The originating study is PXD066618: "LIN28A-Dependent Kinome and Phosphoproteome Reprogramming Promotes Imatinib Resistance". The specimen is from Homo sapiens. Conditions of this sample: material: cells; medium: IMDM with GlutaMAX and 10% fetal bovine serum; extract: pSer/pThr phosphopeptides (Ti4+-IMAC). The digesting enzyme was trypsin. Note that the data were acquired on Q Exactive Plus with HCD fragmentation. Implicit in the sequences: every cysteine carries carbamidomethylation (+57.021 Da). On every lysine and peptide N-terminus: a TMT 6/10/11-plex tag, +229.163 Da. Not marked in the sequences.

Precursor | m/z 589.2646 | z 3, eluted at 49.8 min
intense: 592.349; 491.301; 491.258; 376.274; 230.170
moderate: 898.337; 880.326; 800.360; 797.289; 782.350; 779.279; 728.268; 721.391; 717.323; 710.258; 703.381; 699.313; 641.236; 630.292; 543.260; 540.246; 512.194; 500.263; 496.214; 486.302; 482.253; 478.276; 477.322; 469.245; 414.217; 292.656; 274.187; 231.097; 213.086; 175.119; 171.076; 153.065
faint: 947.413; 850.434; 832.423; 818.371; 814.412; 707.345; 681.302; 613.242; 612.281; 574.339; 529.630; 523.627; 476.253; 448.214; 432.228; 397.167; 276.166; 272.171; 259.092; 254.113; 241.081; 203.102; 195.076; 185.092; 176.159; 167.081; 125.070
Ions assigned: 376.274 y1 +K, 491.301 y2 +D, 592.349 y3 +T, 721.391 y4 +E, 850.434 y5 +E, 397.167 b1 +S[Phospho], 512.194 b2 +D, 641.236 b3 +E, 728.268 b4 +S, 574.339 y3-H2O, 703.381 y4-H2O, 832.423 y5-H2O, 414.217 b2-H3PO4, 543.260 b3-H3PO4, 630.292 b4-H3PO4, 710.258 b4-H2O, 717.323 b5-H3PO4, 797.289 b5-H2O, 818.371 b6-H3PO4, 898.337 b6-H2O, 947.413 b7-H3PO4, 613.242 a3, 203.102 int(TE-CO), 213.086 int(TE-H2O), 231.097 int(TE), 241.081 int(EE-H2O), 259.092 int(EE), 230.170 tag ion
Peptide matches:
  S[Phospho]DESSTEETDK (99%)
Calculated monoisotopic mass: 1764.7708 Da | Precursor mass error: +0.6 ppm | Backbone bonds with an ion: 9 of 10 | Observed mass: 1764.772 Da | Order taken from the database: S5-T6